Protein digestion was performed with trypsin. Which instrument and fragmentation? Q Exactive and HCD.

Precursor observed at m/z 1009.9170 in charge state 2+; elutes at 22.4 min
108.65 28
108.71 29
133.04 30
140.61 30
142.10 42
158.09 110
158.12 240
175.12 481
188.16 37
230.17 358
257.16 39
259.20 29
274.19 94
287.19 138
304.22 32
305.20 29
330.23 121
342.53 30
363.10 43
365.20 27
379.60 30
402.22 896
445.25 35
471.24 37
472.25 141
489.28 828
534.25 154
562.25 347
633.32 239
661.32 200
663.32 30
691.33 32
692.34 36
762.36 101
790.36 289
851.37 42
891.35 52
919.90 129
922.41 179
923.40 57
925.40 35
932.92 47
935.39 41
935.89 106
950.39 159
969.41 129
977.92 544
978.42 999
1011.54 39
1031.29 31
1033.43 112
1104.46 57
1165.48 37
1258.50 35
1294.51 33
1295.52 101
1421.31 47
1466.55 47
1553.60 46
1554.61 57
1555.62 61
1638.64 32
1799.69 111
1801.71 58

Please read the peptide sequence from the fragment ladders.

Taking the precursor at m/z 1009.9170 with its charge of 2+, we get a neutral mass of 2017.819 Da.

y series (read from the C-terminus; start 19.018, water plus a proton):
y1 175.12: +156.10 = R
y2 274.19: +99.07 = V
y4 489.28: +215.09 = a gap that fits N + T, or Q + S (order open)
y6 691.33: +202.05 = a gap that fits D + S (order open)
y7 851.37: +160.04 = C(+57.02)
y8 922.41: +71.04 = A
Final y -> MH+: 1096.42 = residues not identified by this step

b-ion ladder, read starting at the N-terminus, from a single proton (1.007):
b1 287.19: +286.18 = G with the terminal +229.16
b2 402.22: +115.03 = D
b3 562.25: +160.03 = C(+57.02)
b4 661.32: +99.07 = V
b5 790.36: +129.04 = E
b6 950.39: +160.03 = C(+57.02)

Given the precursor mass, the b ion at 950.39 and the y ion at 922.41 break bonds that are 147.03 apart: M(+15.99)

Together the steps give [+229.1629]-GDC[+57.0215]VEC[+57.0215]M[+15.9949]AC[+57.0215][202.05 Da][215.09 Da]VR, with each open stretch written as its mass.

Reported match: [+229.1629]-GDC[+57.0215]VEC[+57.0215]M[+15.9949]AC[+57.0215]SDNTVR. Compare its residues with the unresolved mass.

202.05 = SD (calculated 202.059)
215.09 = NT (calculated 215.091)
The peptide's calculated mass is 2017.816 Da.

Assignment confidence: secure, 99%
Peak assignments:
- immonium C(cam), 133.04
- y1-NH3, 158.09
- y1, 175.12
- intact tag, 230.17
- y2-NH3, 257.16
- a1, 259.20
- y2, 274.19
- b1, 287.19
- internal C[+57.0215]SD, 363.10
- b2, 402.22
- y4-NH3, 472.25
- y4, 489.28
- a3, 534.25
- b3, 562.25
- a4, 633.32
- b4, 661.32
- y6, 691.33
- a5, 762.36
- b5, 790.36
- y7, 851.37
- y8, 922.41
- b6, 950.39
- precursor-CH4SO²⁺, 977.92
- precursor-CH4SO²⁺ isotope, 978.42
- b7-CH4SO, 1033.43
- b8-CH4SO, 1104.46
- y10-CH4SO, 1165.48
- y11-CH4SO, 1294.51
- b11-CH4SO, 1466.55